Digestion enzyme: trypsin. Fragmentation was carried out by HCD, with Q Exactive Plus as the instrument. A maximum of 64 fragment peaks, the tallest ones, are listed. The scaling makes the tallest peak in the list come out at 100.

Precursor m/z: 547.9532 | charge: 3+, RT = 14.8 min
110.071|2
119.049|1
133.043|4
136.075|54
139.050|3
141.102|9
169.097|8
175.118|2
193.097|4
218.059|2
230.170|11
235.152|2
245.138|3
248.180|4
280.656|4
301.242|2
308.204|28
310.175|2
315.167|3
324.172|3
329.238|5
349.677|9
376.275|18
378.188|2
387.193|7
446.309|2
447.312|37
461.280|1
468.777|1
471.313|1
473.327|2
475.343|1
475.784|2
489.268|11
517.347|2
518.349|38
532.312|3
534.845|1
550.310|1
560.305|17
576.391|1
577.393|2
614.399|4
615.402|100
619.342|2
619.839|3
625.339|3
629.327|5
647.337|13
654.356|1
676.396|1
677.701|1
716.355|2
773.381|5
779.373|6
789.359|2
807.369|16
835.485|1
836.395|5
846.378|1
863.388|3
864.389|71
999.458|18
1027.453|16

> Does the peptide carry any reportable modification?
Yes, the peptide has a TMT 6/10/11-plex tag on the N-terminus, carbamidomethylation on C2, carbamidomethylation on C5 and a TMT 6/10/11-plex tag on K11.

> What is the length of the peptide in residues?
11 residues.

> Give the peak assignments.
376.275 y1 +K(+229.16), 447.312 y2 +A, 518.349 y3 +A, 615.402 y4 +P, 308.204 y4^2, 835.485 y6 +GY, 329.238 b1 +(+229.16)-V, 489.268 b2 +C(+57.02), 560.305 b3 +A, 647.337 b4 +S, 807.369 b5 +C(+57.02), 864.389 b6 +G, 1027.453 b7 +Y, 629.327 b4-H2O, 789.359 b5-H2O, 846.378 b6-H2O, 301.242 a1, 532.312 a3, 619.342 a4, 779.373 a5, 836.395 a6, 999.458 a7, 141.102 int(PA-CO), 169.097 int(PA), 218.059 int(C(+57.02)G), 133.043 C(cam) immonium, 136.075 Y immonium, 230.170 whole tag

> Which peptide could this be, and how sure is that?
{"(+229.16)-VC(+57.02)ASC(+57.02)GYPAAK(+229.16)": "very strong"}

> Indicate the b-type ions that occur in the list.
b1, b2, b3, b4, b5, b6 and b7.